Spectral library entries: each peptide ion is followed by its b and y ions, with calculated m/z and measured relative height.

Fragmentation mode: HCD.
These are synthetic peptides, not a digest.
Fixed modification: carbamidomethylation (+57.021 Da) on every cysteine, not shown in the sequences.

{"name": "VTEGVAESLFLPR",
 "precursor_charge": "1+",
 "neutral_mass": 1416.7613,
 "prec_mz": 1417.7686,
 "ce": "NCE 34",
 "peak_mz": [175.119, 201.123, 272.172, 385.256, 387.187, 486.256, 532.324, 557.293, 645.408, 686.336, 732.440, 773.368, 861.483, 886.452, 932.520, 1031.588, 1033.520, 1088.610, 1146.604, 1217.652],
 "abundance": [130, 60, 629, 170, 280, 210, 170, 170, 120, 200, 999, 140, 70, 130, 70, 40, 110, 829, 40, 60],
 "ann": ["y1", "b2", "y2", "y3", "b4", "b5", "y4", "b6", "y5", "b7", "y6", "b8", "y7", "b9", "y8", "y9", "b10", "y10", "b11", "y11"]}

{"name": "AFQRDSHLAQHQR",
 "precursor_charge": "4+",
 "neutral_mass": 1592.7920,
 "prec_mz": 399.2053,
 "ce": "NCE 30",
 "peak_mz": [175.119, 219.113, 220.622, 284.651, 297.163, 303.178, 320.170, 326.174, 376.712, 416.550, 421.699, 440.236, 445.241, 459.236, 478.241, 488.757, 508.259, 513.759, 568.295, 577.789, 618.299, 639.332, 688.351, 705.331, 752.416, 842.390, 955.474],
 "abundance": [260, 80, 230, 30, 240, 509, 280, 400, 450, 70, 220, 569, 110, 659, 230, 120, 739, 110, 519, 60, 500, 999, 30, 110, 280, 80, 30],
 "ann": ["y1", "b2", "y3²⁺", "y4²⁺", "y7³⁺", "y2", "y5²⁺", "y8³⁺", "y6²⁺", "y10³⁺", "b7²⁺", "y3", "y7²⁺", "y11³⁺", "b8²⁺", "y8²⁺", "y12³⁺", "b9²⁺", "y4", "b10²⁺", "b5", "y5", "y11²⁺", "b6", "y6", "b7", "b8"]}

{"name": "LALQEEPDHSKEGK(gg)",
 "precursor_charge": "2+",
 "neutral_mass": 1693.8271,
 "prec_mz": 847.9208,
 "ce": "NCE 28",
 "peak_mz": [185.128, 261.156, 298.213, 318.177, 426.271, 447.220, 555.314, 575.315, 662.347, 684.356, 699.318, 755.860, 791.379, 799.406, 1011.485, 1033.495, 1140.528, 1248.622, 1377.664, 1397.629],
 "abundance": [260, 110, 130, 240, 90, 90, 120, 110, 170, 180, 250, 519, 310, 210, 999, 100, 240, 120, 70, 70],
 "ann": ["b2", "y1", "b3", "y2", "b4", "y3", "b5", "y4", "y5", "b6", "y11²⁺", "y12²⁺", "y13²⁺", "y6", "y8", "b9", "y9", "b11", "b12", "y11"]}

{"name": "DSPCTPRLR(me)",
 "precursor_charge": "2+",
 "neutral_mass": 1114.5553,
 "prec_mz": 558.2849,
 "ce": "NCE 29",
 "peak_mz": [189.135, 203.066, 457.255, 500.771, 555.373, 927.435],
 "abundance": [70, 10, 160, 999, 20, 20],
 "ann": ["y1", "b2", "y7²⁺", "y8²⁺", "y4", "b8"]}

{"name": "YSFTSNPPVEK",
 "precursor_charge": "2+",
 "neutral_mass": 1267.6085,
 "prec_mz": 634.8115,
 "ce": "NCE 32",
 "peak_mz": [147.113, 251.103, 276.155, 398.171, 472.277, 499.219, 569.329, 683.372, 770.404, 871.452, 1018.520, 1105.552],
 "abundance": [50, 180, 60, 20, 110, 30, 999, 160, 310, 390, 250, 150],
 "ann": ["y1", "b2", "y2", "b3", "y4", "b4", "y5", "y6", "y7", "y8", "y9", "y10"]}

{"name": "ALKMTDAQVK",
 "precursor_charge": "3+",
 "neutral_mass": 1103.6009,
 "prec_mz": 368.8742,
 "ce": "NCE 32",
 "peak_mz": [147.113, 185.128, 223.142, 246.181, 313.223, 330.673, 374.240, 430.221, 444.264, 445.277, 460.747, 517.289, 545.312, 560.304, 660.339, 661.352, 731.376, 792.392, 920.487],
 "abundance": [809, 350, 20, 749, 90, 20, 250, 30, 250, 939, 300, 40, 40, 480, 120, 769, 20, 999, 40],
 "ann": ["y1", "b2", "y4²⁺", "y2", "b3", "b6²⁺", "y3", "b8²⁺", "b4", "y4", "y8²⁺", "y9²⁺", "b5", "y5", "b6", "y6", "b7", "y7", "y8"]}

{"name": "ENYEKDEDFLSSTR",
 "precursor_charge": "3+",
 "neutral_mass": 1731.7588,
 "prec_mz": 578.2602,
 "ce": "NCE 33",
 "peak_mz": [175.119, 225.619, 244.093, 276.167, 282.161, 363.199, 407.156, 450.231, 563.315, 599.291, 663.812, 710.383, 745.344, 825.410, 954.453, 1023.390, 1069.480, 1170.459],
 "abundance": [70, 10, 50, 40, 20, 150, 10, 999, 330, 40, 10, 80, 30, 30, 10, 50, 30, 20],
 "ann": ["y1", "y4²⁺", "b2", "y2", "y5²⁺", "y3", "b3", "y4", "y5", "y10²⁺", "y11²⁺", "y6", "y12²⁺", "y7", "y8", "b8", "y9", "b9"]}

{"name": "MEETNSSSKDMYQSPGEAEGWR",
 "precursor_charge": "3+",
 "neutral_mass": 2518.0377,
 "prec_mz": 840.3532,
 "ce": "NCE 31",
 "peak_mz": [175.119, 261.090, 390.133, 418.220, 451.212, 491.181, 494.728, 547.262, 555.224, 618.299, 692.256, 747.342, 804.363, 870.886, 901.416, 957.918, 988.448, 1014.939, 1065.463, 1109.442, 1116.507, 1129.985, 1194.506, 1240.482, 1279.570, 1403.545, 1410.611, 1525.638],
 "abundance": [100, 380, 110, 150, 490, 30, 70, 100, 40, 180, 40, 90, 250, 40, 999, 60, 509, 50, 140, 60, 150, 140, 30, 110, 70, 60, 40, 40],
 "ann": ["y1", "b2", "b3", "y3", "y8²⁺", "b4", "y9²⁺", "y4", "b10²⁺", "y5", "b6", "y6", "y7", "y15²⁺", "y8", "y17²⁺", "y9", "y18²⁺", "y19²⁺", "b10", "y10", "y20²⁺", "y21²⁺", "b11", "y11", "b12", "y12", "y13"]}

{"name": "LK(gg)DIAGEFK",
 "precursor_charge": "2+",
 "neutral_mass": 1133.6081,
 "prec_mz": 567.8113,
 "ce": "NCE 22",
 "peak_mz": [147.113, 294.181, 356.229, 423.224, 471.256, 480.245, 511.269, 551.282, 584.340, 655.377, 664.366, 712.399, 779.393, 841.441, 988.510, 1021.531],
 "abundance": [120, 360, 270, 20, 120, 180, 360, 200, 100, 130, 160, 20, 999, 300, 120, 120],
 "ann": ["y1", "y2", "b2", "y3", "b3", "y4", "y8²⁺", "y5", "b4", "b5", "y6", "b6", "y7", "b7", "b8", "y8"]}

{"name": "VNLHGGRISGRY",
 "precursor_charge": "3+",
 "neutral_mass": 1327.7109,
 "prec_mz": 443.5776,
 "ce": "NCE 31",
 "peak_mz": [182.081, 214.119, 327.203, 367.706, 395.204, 404.725, 433.236, 464.262, 467.764, 482.236, 501.765, 558.307, 595.320, 615.329],
 "abundance": [130, 320, 10, 10, 20, 50, 629, 20, 20, 40, 999, 719, 60, 899],
 "ann": ["y1", "b2", "b3", "b7²⁺", "y3", "y7²⁺", "y8²⁺", "b4", "b9²⁺", "y4", "y9²⁺", "y10²⁺", "y5", "y11²⁺"]}

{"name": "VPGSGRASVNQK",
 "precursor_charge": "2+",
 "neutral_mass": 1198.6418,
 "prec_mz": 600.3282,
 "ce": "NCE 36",
 "peak_mz": [147.113, 197.128, 275.171, 389.214, 550.794, 712.374, 811.442, 925.485, 1003.528, 1053.544, 1100.581],
 "abundance": [110, 50, 30, 40, 999, 120, 40, 220, 370, 40, 230],
 "ann": ["y1", "b2", "y2", "y3", "y11²⁺", "b8", "b9", "b10", "y10", "b11", "y11"]}

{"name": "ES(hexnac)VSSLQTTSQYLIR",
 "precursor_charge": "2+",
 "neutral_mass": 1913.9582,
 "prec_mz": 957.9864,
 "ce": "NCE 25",
 "peak_mz": [175.119, 288.203, 401.287, 564.350, 692.409, 698.875, 748.409, 779.441, 880.489, 981.536, 1109.595, 1222.679, 1309.711, 1396.743],
 "abundance": [360, 190, 270, 220, 130, 100, 90, 450, 460, 799, 999, 290, 120, 340],
 "ann": ["y1", "y2", "y3", "y4", "y5", "y12²⁺", "y13²⁺", "y6", "y7", "y8", "y9", "y10", "y11", "y12"]}

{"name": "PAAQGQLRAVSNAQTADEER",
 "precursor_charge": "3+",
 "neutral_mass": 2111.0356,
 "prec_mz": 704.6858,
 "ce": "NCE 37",
 "peak_mz": [169.097, 175.119, 240.134, 304.162, 368.193, 411.733, 425.214, 433.204, 447.251, 496.785, 540.301, 548.231, 553.273, 597.323, 619.268, 632.841, 696.871, 720.316, 723.850, 780.392, 822.458, 844.422, 848.374, 872.932, 893.495, 919.412, 936.962, 972.480, 992.564, 1007.999, 1033.454, 1079.596, 1120.487, 1193.639, 1219.555, 1264.676, 1290.592],
 "abundance": [679, 270, 300, 330, 80, 70, 10, 440, 80, 20, 30, 110, 20, 30, 150, 30, 20, 330, 50, 60, 30, 80, 130, 569, 30, 130, 360, 999, 40, 859, 70, 30, 180, 40, 40, 40, 90],
 "ann": ["b2", "y1", "b3", "y2", "b4", "b8²⁺", "b5", "y3", "b9²⁺", "b10²⁺", "b11²⁺", "y4", "b6", "b12²⁺", "y5", "b13²⁺", "b14²⁺", "y6", "y13²⁺", "y14²⁺", "b8", "y15²⁺", "y7", "y16²⁺", "b9", "y8", "y17²⁺", "y18²⁺", "b10", "y19²⁺", "y9", "b11", "y10", "b12", "y11", "b13", "y12"]}

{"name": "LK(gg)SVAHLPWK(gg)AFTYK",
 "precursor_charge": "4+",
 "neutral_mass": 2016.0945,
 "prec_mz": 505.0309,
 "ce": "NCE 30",
 "peak_mz": [147.113, 279.650, 310.176, 356.229, 375.716, 411.224, 432.259, 436.237, 443.261, 463.598, 480.785, 487.277, 558.292, 573.825, 577.803, 613.367, 629.329, 634.345, 750.426, 831.444, 863.510, 871.467, 1057.547, 1154.599],
 "abundance": [310, 60, 300, 90, 669, 440, 290, 30, 50, 60, 90, 40, 739, 170, 340, 200, 999, 50, 220, 80, 360, 100, 50, 50],
 "ann": ["y1", "y4²⁺", "y2", "b2", "b6²⁺", "y3", "b7²⁺", "y6²⁺", "b3", "b10³⁺", "b8²⁺", "b11³⁺", "y4", "b9²⁺", "y8²⁺", "b5", "y5", "y9²⁺", "b6", "y13²⁺", "b7", "y6", "y7", "y8"]}